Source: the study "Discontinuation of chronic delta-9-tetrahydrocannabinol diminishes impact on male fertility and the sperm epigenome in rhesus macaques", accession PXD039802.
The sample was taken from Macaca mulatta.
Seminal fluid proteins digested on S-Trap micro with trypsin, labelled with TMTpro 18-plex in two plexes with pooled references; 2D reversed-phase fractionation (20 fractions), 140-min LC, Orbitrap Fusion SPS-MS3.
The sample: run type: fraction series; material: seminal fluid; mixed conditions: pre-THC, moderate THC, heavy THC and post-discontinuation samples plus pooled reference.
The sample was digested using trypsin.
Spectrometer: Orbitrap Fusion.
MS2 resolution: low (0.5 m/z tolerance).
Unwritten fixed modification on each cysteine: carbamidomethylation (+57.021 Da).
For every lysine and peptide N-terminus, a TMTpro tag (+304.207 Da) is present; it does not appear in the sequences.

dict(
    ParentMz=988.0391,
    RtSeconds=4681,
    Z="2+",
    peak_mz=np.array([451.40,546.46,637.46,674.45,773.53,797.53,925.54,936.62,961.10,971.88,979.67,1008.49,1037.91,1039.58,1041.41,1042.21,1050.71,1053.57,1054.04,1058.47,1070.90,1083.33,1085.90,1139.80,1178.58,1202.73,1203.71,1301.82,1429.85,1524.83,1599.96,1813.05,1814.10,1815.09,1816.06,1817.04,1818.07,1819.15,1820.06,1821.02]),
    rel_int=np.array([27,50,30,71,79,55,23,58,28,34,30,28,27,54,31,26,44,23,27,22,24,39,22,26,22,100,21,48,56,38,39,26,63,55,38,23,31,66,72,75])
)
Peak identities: 451.40 y1 | 546.46 b3 | 637.46 y2 | 674.45 b4 | 773.53 b5 | 797.53 y3 | 925.54 y4 | 936.62 b6 | 1039.58 y5 | 1050.71 b7 | 1178.58 b8 | 1202.73 y6 | 1203.71 y6 M+1 | 1301.82 y7 | 1429.85 y8 | 1524.83 b10 | 1599.96 y10
Peptide call: AGLQVYNQCWK (secure, 99%)
Mods: only the fixed ones | Monoisotopic mass: 1974.0642 Da | Error: -0.3 ppm | Bonds covered: 9 of 10 | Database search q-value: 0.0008